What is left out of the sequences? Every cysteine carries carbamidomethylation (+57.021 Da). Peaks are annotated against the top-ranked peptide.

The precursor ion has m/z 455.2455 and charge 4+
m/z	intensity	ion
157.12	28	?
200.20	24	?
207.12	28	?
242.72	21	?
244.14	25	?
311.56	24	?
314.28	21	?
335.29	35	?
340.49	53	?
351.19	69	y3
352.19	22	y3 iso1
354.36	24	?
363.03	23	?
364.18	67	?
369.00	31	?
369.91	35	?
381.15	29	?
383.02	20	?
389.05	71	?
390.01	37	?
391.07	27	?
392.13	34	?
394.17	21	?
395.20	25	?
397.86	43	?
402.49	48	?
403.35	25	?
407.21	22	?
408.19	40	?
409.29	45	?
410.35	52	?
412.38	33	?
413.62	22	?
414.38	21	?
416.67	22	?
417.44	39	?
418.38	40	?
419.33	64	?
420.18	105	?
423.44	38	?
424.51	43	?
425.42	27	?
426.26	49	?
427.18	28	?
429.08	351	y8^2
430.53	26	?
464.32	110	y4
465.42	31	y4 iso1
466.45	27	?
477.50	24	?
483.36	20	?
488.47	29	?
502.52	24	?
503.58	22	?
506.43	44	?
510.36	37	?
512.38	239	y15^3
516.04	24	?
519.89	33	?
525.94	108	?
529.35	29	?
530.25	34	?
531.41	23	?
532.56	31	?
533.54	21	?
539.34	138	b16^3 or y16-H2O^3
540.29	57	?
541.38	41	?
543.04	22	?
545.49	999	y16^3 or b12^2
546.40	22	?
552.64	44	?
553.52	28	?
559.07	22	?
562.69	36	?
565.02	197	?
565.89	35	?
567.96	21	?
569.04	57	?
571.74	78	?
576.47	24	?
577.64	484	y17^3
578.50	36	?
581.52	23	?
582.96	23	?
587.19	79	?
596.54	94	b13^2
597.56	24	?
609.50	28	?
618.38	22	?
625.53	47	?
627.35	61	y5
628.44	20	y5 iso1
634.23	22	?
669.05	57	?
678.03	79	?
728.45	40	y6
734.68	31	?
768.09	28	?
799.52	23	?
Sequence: SPVSLRGGHAGATYIFGK
Assignment confidence: 0.99
Chemical formula: C82H128N24O23
Share of listed intensity explained: 45%
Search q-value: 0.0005
Observed mass: 1816.953 Da
Residues whose order the peaks leave open: P2-V3, S4-A10, G11-A12, F16-K18

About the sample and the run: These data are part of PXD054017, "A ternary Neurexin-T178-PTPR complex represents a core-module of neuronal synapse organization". The study's record names Mus musculus and Rattus norvegicus. Sample conditions: material: brain membrane fraction; treatment: affinity purification with anti-NRX3; method: Orbitrap Elite, CID top10. Digestion enzyme: trypsin. Note that fragmentation was by CID. The fragment scans are low resolution (about ±0.5 m/z).